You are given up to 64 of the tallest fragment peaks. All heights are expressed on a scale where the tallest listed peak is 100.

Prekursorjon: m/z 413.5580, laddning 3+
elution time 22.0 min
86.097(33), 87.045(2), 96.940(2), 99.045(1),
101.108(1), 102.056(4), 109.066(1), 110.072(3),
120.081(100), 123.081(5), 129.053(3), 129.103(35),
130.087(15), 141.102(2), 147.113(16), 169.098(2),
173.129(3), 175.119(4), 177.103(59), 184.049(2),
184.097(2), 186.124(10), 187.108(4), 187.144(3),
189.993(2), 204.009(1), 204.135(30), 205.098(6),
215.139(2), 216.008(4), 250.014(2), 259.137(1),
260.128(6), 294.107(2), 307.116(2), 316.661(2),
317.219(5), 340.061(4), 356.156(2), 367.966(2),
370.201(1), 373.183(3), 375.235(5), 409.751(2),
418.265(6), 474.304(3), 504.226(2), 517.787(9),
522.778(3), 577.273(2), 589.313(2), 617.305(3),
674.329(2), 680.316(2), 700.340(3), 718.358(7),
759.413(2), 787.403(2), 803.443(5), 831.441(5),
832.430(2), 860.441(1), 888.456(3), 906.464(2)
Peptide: GFTDRMITLGK
Estimated probability: 99%
Mods: none | Elemental formula: C54H91N15O16S | Calculated monoisotopic mass: 1237.6489 Da | Error: +2.6 ppm | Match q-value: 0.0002 | From protein: Large ribosomal subunit protein bL17 (rplQ, A0A0K2GAN0) | Position in protein: 46-56 | Measured neutral mass: 1237.652 Da | Order not fixed by the main ion series: G1-F2, T3-D4, M6-I7
Assignments:
86.097(33) (imm L/I), 87.045(2) (unknown), 96.940(2) (unknown), 99.045(1) (unknown),
101.108(1) (imm K), 102.056(4) (unknown), 109.066(1) (unknown), 110.072(3) (unknown),
120.081(100) (imm F), 123.081(5) (unknown), 129.053(3) (unknown), 129.103(35) (y1-H2O),
130.087(15) (y1-NH3), 141.102(2) (unknown), 147.113(16) (y1), 169.098(2) (unknown),
173.129(3) (unknown), 175.119(4) (unknown), 177.103(59) (a2), 184.049(2) (unknown),
184.097(2) (unknown), 186.124(10) (y2-H2O), 187.108(4) (y2-NH3), 187.144(3) (int IT-CO),
189.993(2) (unknown), 204.009(1) (unknown), 204.135(30) (y2), 205.098(6) (b2),
215.139(2) (int IT), 216.008(4) (unknown), 250.014(2) (unknown), 259.137(1) (unknown),
260.128(6) (unknown), 294.107(2) (unknown), 307.116(2) (unknown), 316.661(2) (unknown),
317.219(5) (y3), 340.061(4) (unknown), 356.156(2) (unknown), 367.966(2) (unknown),
370.201(1) (unknown), 373.183(3) (int TDR), 375.235(5) (unknown), 409.751(2) (y7(2+)),
418.265(6) (y4), 474.304(3) (unknown), 504.226(2) (int TDRM), 517.787(9) (y9(2+)),
522.778(3) (unknown), 577.273(2) (b5), 589.313(2) (unknown), 617.305(3) (unknown),
674.329(2) (unknown), 680.316(2) (unknown), 700.340(3) (unknown), 718.358(7) (unknown),
759.413(2) (unknown), 787.403(2) (unknown), 803.443(5) (unknown), 831.441(5) (unknown),
832.430(2) (unknown), 860.441(1) (unknown), 888.456(3) (unknown), 906.464(2) (unknown)

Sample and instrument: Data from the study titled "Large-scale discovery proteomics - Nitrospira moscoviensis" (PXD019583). Taxon: Nitrospira moscoviensis. Sample conditions: strain: M-1; genome: NZ_CP011801.1; material: cells; medium: NOB mineral salts medium with nitrite; setting: membrane bioreactor, steady state; extract: membrane protein fraction (DDM solubilised). The proteins underwent trypsin digestion. For these measurements the instrument was Q Exactive.